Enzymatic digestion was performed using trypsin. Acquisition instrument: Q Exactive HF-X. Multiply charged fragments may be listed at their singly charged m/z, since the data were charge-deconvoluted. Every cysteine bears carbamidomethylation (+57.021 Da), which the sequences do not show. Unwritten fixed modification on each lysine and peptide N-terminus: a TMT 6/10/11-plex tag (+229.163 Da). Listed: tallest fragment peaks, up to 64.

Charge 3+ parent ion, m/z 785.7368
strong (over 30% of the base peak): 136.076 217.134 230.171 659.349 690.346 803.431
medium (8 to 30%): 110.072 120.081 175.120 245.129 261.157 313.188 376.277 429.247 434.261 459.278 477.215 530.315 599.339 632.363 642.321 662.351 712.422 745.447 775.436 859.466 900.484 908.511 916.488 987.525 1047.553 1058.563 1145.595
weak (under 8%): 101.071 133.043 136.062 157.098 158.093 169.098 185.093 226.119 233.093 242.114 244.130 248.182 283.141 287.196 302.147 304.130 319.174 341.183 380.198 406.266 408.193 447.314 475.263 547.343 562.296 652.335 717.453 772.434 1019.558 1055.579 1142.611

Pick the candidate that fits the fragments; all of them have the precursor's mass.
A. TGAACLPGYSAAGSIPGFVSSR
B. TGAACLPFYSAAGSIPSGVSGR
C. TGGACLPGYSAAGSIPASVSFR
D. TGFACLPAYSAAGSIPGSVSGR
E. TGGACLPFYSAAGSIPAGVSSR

TGAACLPFYSAAGSIPSGVSGR, choice B. Per candidate, the matched b and y ions number 8 for A, 17 for B, 1 for C, 12 for D and 1 for E.

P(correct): 99%
Peak annotations:
175.120,y1
319.174,y3
475.263,y5
562.296,y6
659.349,y7
772.434,y8
859.466,y9
916.488,y10
987.525,y11
1058.563,y12
1145.595,y13
459.278,b3
530.315,b4
690.346,b5
803.431,b6
900.484,b7
1047.553,b8
158.093,y1-NH3
302.147,y3-NH3
642.321,y7-NH3
662.351,a5
775.436,a6
1019.558,a8
157.098,int. GV
185.093,int. PS
217.134,int. PF-CO
226.119,int. SGV-H2O
242.114,int. PSG
244.130,int. SGV
245.129,int. PF
341.183,int. PSGV
408.193,int. PFY
120.081,Imm-F
133.043,Imm-C(cam)
136.076,Imm-Y
230.171,intact tag